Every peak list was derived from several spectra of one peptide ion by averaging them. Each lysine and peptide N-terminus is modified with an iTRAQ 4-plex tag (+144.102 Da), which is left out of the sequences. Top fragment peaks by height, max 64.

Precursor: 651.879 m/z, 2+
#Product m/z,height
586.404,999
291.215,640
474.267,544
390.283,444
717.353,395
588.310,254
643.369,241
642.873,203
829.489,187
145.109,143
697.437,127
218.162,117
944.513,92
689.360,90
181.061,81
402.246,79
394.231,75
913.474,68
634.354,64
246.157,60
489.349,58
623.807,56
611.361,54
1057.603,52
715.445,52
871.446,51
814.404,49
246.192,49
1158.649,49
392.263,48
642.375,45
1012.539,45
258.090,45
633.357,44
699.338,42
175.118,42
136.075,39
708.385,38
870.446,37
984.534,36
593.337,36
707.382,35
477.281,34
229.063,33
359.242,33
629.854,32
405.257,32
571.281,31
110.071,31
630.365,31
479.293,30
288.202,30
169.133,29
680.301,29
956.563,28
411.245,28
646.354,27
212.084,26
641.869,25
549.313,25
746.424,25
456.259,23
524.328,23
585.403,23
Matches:
1. TIDNEPVVK (confidence 99%)
Modifications: only the fixed ones; Chemical formula: C52[13C]6H99N13[15N]2O18; Theoretical neutral mass: 1301.7435 Da; Intensity explained: 77%; Cleavages seen: 8 of 8
Peak annotations: 291.215: y1 | 390.283: y2 | 489.349: y3 | 586.404: y4 | 715.445: y5 | 829.489: y6 | 944.513: y7 | 1057.603: y8 | 246.157: b1 | 359.242: b2 | 474.267: b3 | 588.310: b4 | 717.353: b5 | 814.404: b6 | 913.474: b7 | 1012.539: b8 | 697.437: y5-H2O | 456.259: b3-H2O | 571.281: b4-NH3 | 699.338: b5-H2O | 218.162: a1 | 689.360: a5 | 984.534: a8 | 642.873: prec-H2O(2+) | 643.369: prec-NH3(2+) | 145.109: intact tag

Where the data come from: Sampled organism(s): Plasmodium falciparum. The method of fragmentation was HCD.